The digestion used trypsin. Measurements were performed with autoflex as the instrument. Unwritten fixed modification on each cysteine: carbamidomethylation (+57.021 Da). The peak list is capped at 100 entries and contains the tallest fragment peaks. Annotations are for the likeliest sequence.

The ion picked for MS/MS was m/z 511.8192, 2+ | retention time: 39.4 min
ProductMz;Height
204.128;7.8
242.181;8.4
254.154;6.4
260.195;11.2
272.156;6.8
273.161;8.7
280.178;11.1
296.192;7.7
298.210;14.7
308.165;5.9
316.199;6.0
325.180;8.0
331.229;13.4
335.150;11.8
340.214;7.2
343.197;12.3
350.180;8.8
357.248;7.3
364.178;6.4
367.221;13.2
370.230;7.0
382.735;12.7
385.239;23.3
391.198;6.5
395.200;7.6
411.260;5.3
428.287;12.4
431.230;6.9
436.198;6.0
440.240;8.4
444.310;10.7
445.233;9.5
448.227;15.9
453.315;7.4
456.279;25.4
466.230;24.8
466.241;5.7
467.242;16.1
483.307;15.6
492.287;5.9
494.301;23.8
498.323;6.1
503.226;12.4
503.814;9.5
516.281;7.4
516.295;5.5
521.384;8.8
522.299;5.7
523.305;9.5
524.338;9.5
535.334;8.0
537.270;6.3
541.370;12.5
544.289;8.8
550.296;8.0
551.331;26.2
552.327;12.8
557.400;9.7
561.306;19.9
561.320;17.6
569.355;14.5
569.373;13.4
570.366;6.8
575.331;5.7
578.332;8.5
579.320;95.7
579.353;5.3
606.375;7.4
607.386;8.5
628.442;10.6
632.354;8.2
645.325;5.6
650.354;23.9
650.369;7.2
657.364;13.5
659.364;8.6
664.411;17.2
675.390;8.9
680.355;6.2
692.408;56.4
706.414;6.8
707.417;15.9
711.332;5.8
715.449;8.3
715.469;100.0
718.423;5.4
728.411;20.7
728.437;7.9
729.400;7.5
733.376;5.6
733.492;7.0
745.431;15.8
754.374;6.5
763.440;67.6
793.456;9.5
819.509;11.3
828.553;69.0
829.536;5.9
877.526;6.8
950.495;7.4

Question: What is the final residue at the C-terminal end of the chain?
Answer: That is lysine (K).

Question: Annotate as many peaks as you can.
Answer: 260.195 [y(2)], 331.229 [y(3)], 444.310 [y(4)], 557.400 [y(5)], 628.442 [y(6)], 715.469 [y(7)], 828.553 [y(8)], 483.307 [y(9)^2], 308.165 [b(3)], 395.200 [b(4)], 466.241 [b(5)], 579.320 [b(6)], 692.408 [b(7)], 763.440 [b(8)], 448.227 [b(5)-H2O], 561.320 [b(6)-H2O], 745.431 [b(8)-H2O], 280.178 [a(3)], 664.411 [a(7)], 298.210 [int. AIL], 385.239 [int. LSAI]

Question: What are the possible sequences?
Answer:
1. GHLSAILAIK: 99%

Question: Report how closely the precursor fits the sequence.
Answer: From the calculated m/z, 511.8215, an error of -4.5 ppm follows.

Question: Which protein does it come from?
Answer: Tumor necrosis factor alpha-induced protein 2 (TNFAIP2, Q03169), residues 610 to 619.